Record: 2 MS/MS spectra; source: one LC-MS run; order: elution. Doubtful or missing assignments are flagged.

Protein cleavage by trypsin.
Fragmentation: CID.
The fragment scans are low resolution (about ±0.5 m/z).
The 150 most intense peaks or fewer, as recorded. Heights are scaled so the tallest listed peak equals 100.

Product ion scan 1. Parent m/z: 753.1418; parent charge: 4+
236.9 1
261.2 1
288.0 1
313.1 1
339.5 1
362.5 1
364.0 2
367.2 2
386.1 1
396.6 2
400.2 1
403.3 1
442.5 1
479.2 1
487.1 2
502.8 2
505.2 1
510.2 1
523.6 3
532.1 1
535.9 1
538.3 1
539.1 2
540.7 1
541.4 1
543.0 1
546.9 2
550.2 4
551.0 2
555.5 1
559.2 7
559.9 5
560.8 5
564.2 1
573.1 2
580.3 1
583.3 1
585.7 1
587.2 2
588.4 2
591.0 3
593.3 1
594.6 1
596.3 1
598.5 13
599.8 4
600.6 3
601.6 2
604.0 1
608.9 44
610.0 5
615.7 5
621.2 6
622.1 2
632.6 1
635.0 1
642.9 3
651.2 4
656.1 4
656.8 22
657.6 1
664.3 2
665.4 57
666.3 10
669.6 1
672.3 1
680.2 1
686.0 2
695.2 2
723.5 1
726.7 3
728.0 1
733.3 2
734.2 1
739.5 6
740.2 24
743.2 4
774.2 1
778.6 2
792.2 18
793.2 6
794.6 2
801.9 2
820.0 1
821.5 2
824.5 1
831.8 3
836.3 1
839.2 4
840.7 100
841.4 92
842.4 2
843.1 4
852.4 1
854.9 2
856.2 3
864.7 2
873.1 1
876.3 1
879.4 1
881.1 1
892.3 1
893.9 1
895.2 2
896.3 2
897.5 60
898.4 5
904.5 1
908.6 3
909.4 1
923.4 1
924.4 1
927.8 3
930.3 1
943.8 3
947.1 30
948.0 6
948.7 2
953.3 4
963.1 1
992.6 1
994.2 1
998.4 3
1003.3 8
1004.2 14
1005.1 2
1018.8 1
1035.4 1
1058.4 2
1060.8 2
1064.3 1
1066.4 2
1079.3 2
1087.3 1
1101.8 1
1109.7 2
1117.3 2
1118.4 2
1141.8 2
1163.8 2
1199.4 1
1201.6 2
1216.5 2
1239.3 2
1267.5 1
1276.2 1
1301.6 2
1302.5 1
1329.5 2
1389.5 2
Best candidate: HIADLAGNPDLVLPVPAFN(+0.98)VIN(+0.98)GGSHAGNK
Reliability: medium
Lower-ranked matches: HIADLAGNPDLVLPVPAFNVIN(+0.98)GGSHAGN(+0.98)K (very low); HIADLAGNPDLVLPVPAFN(+0.98)VINGGSHAGN(+0.98)K (very low)
Peak assignments, assuming the first: y(17)^2 at 840.7, y(18)^2 +L at 897.5, y(18)^3 at 598.5, y(19)^2 +V at 947.1, y(20)^2 +L at 1003.3, y(21)^2 +D at 1060.8, y(22)^2 +P at 1109.7, y(22)^3 at 740.2, b(5) at 550.2, b(6) +A at 621.2, b(10) at 1004.2, b(10)^2 at 502.8, b(11) +L at 1117.3, b(11)^2 at 559.2, b(12) +V at 1216.5, b(12)^2 at 608.9, b(13) +L at 1329.5, b(13)^2 at 665.4, b(13)-H2O^2 or b(13)-NH3^2 at 656.8, b(8) or y(16)^2 at 792.2, b(5) 13C at 551.0, b(6) 13C at 622.1, b(10) 13C at 1005.1, b(11) 13C at 1118.4

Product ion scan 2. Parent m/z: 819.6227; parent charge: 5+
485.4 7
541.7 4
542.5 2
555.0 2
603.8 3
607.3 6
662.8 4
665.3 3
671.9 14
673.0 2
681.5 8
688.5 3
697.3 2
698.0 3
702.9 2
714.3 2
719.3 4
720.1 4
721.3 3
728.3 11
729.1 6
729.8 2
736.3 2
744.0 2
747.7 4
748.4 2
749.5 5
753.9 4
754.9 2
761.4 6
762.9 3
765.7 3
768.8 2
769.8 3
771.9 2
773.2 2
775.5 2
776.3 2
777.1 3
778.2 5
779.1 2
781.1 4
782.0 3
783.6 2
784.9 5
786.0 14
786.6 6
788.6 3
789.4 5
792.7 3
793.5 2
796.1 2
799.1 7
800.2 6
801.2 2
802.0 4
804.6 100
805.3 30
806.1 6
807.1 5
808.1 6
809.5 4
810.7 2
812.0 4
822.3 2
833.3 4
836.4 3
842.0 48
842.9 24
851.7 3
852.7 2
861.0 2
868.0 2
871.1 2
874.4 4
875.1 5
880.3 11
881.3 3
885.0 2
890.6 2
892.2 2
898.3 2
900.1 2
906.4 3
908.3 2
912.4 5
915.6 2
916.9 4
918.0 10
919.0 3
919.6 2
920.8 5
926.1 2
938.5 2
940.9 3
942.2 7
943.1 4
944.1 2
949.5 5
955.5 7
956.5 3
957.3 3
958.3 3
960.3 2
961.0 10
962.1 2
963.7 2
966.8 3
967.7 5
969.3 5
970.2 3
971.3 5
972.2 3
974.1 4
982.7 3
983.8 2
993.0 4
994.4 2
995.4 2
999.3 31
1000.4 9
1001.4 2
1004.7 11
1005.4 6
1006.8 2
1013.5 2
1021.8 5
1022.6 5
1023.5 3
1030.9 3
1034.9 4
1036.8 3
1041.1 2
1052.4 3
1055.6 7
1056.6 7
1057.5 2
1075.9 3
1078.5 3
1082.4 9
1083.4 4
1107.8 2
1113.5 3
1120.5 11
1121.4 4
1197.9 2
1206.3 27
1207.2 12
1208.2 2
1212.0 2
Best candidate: HLEGMSDQAIMELNLPTGIPIVYELDQN(+0.98)LKPTKPMR isolated at M+1
Reliability: medium
Lower-ranked matches: HLEGMSDQAIMELNLPTGIPIVYELDQ(+0.98)NLKPTKPMR isolated at M+1 (very low)
Peak assignments, assuming the first: y(21)^2 at 1206.3, y(21)^3 at 804.6, y(24)^3 +LNL at 918.0, y(26)^3 +ME at 1004.7, b(10) at 1082.4, b(12)^2 +ME at 671.9, b(13)^2 +L at 728.3, b(15)^2 +NL at 842.0, b(8)-H2O or y(23)^3 at 880.3, b(10) 13C at 1083.4